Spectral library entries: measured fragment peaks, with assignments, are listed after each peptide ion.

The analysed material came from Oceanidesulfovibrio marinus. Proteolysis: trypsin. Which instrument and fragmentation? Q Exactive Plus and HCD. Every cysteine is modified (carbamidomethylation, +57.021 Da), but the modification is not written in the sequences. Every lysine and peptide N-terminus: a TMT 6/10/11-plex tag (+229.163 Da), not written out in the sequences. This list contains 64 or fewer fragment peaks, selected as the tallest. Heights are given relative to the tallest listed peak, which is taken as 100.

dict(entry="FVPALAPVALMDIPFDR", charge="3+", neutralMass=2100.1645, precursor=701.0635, mz_values=[1273.659,1176.605,1095.675,1077.536,1024.635,1006.499,893.415,828.515,827.512,800.518,762.375,757.478,756.479,729.483,647.349,644.394,643.392,637.333,630.324,627.314,616.399,573.356,548.340,534.265,517.238,512.821,476.305,474.233,463.287,452.285,448.310,431.194,414.761,381.248,379.242,377.237,377.181,360.156,353.253,349.242,339.202,322.700,311.207,301.670,290.144,287.182,282.180,273.118,268.164,247.074,245.129,240.170,230.169,229.185,217.135,197.128,185.128,175.118,169.141,169.133,169.096,158.092,157.133,141.102], intensity_values=[12,5,3,24,4,20,31,100,4,4,27,49,2,5,51,52,2,2,2,8,3,1,6,51,10,7,41,2,16,2,4,3,21,9,17,12,2,6,7,2,4,2,1,1,2,4,2,2,64,2,3,2,4,3,3,41,3,34,1,51,4,1,4,2], assignment=["y11","y10","b9","y9","b8","y8","y7","b6","","a6","y6","b5","","a5","y5","b4","","y11^2","y5-17","int(PVALMD)","a4","b3","","y4","y4-17","","b2","","","","a2","int(ALMD)","","int(VPAL)","","b1","","int(LMD)","","a1","int(APVA)","","","","y2","","int(PAL)","y2-17","int(VPA)","int(MD)","int(LM)","","intact tag","","int(LM-28)","int(VP)","int(AL)","y1","","int(VP-28)","int(PA)","y1-17","int(AL-28)","int(PA-28)"])
Match probability: 0.99

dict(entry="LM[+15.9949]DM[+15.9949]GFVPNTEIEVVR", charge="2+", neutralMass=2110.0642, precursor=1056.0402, mz_values=[1892.962,1704.822,1640.829,1557.779,1506.766,1442.761,1359.727,1155.642,1047.536,1047.038,1024.636,1024.042,1023.062,1015.035,993.519,992.042,991.513,989.003,983.529,957.025,956.441,927.511,892.445,845.470,838.431,828.445,688.351,684.319,615.382,605.316,577.323,541.318,513.323,502.298,490.290,442.192,426.292,420.220,376.275,373.255,343.254,315.259,274.188,257.160,248.180,230.170,220.318,220.306,175.119,117.390,117.335,113.896,113.891,113.840,113.835,113.784,113.779,110.284,110.280,110.229,110.224], intensity_values=[1,1,1,1,2,5,3,2,2,2,1,100,1,4,1,66,7,1,2,2,1,3,2,1,2,2,1,2,4,9,3,11,2,1,2,1,2,1,2,4,8,6,1,1,1,9,2,2,10,1,1,1,2,2,3,2,3,1,2,1,2], assignment=["","y15-64","","","y13","y13-64","y12","y10","p-18^2 13C","p-18^2","","p-64^2","","","","","b7-64","","","","b6","","b6-64","y7","","y7-17","b4-64","int(PNTEIE)","y5","b3","a3","b3-64","","y4","b2","int(PNTE)","b2-64","","","y3","b1","a1","y2","y2-17","","intact tag","","","y1","","","","","","","","","","","",""])
Match probability: 0.99

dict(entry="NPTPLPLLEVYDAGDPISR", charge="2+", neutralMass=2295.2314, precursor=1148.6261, mz_values=[2139.121,2138.100,2067.068,1953.034,1824.955,1754.929,1581.871,1544.795,1481.747,1466.839,1334.655,1303.787,1221.574,1204.716,1140.116,1139.624,1130.554,1126.611,1092.528,1075.671,993.462,977.522,977.024,962.584,877.970,875.464,830.394,772.899,752.450,746.425,724.454,715.372,659.390,542.312,524.302,514.317,498.286,473.328,472.287,455.260,454.273,453.270,441.265,409.243,376.275,344.212,343.210,316.217,301.664,287.271,278.150,262.149,245.125,230.170,211.144,188.160,183.149,176.160,175.156,175.119,173.149], intensity_values=[2,1,1,9,15,10,7,9,1,1,2,2,2,2,9,3,2,3,3,2,2,2,2,3,1,2,2,1,16,1,5,24,1,28,1,6,4,16,100,4,2,1,5,2,1,56,1,8,1,1,1,2,2,18,2,1,3,2,2,6,1], assignment=["","","","y18","b15","y16","b12","y14","","b11","y12","b10","y11","b9","p-17^2","p-18^2","","","y10","b8","y9","y18^2 13C","y18^2","b7","y16^2","","y8","y14^2","b5","","a5","y7","","b3","b3-18","a3","","","y4","y4-17","y4-18","int(PLLE)","b2","int(PTPL)","","b1","","a1","","","","y2","y2-17","intact tag","int(PL)","","int(PL-28)","","","y1",""])
Match probability: 0.99

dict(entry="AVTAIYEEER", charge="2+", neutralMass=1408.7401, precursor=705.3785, mz_values=[1255.625,1252.619,1251.619,1236.637,1180.584,1109.548,1106.593,1010.476,977.547,946.484,909.429,848.509,831.454,725.311,697.849,696.365,685.444,683.360,681.900,677.391,673.360,672.892,672.371,671.910,664.353,651.348,641.363,640.875,639.871,582.267,576.344,573.262,572.360,544.365,527.757,517.745,515.267,508.739,501.322,473.326,472.243,463.234,433.203,402.728,400.275,398.166,376.275,372.280,343.254,315.258,304.161,301.207,293.113,287.135,273.212,269.124,248.180,230.170,176.159,175.119,158.092,136.076,112.087,102.055], intensity_values=[6,9,7,2,3,5,5,5,5,2,2,5,2,2,2,4,12,3,5,2,100,22,2,2,3,2,5,5,3,7,2,6,8,2,2,3,2,3,4,2,2,3,5,2,7,2,4,3,4,2,21,11,2,2,5,2,3,21,2,26,4,5,2,2], assignment=["","","","","","y9","b8","y8","b7","","y7","b6","","y5","","p-18^2","b5","","","","","","","","","","","","","","","","b4","a4","","","","","b3","a3","","","y3","","b2","","","a2","","","y2","b1","","y2-17","a1","","","intact tag","","y1","y1-17","Y immonium","R-17 immonium","E immonium"])
Match probability: 0.99